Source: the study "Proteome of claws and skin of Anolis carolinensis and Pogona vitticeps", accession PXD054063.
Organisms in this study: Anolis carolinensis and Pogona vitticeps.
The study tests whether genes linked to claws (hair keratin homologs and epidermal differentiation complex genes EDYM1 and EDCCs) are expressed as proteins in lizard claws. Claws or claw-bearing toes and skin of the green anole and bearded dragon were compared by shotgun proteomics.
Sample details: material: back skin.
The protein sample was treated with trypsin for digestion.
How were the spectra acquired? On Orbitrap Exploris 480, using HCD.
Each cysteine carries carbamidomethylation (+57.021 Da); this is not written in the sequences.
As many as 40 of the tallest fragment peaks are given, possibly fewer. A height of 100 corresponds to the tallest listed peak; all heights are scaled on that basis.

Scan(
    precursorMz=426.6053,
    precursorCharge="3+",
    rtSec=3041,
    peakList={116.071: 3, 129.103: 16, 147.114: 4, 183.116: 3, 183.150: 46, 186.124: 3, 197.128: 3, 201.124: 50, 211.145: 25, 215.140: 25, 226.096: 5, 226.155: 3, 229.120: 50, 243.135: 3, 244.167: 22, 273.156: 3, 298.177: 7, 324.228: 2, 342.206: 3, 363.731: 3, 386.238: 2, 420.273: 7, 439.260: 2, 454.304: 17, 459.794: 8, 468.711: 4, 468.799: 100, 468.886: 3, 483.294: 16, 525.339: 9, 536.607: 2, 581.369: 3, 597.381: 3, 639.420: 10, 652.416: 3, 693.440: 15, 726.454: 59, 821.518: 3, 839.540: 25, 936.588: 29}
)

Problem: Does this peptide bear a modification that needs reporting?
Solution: No, none.

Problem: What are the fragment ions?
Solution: 129.10 y_1-H2O, 147.11 y_1, 183.15 internal IP-CO, 186.12 internal GK, 201.12 a_2, 211.15 internal IP, 215.14 internal EI-CO, 226.16 y_2-H2O, 229.12 b_2, 243.14 internal EI, 244.17 y_2, 273.16 internal SGK, 298.18 internal PLS, 324.23 internal IPL, 342.21 b_3, 363.73 y_7 2+, 420.27 y_8 2+, 439.26 b_4, 454.30 y_4, 459.79 y_9-H2O 2+, 468.80 y_9 2+, 483.29 internal PLSGK, 525.34 y_10 2+, 639.42 y_6, 726.45 y_7, 839.54 y_8, 936.59 y_9

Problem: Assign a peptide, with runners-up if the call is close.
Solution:
1) VEIPLSGKPLPK - 0.90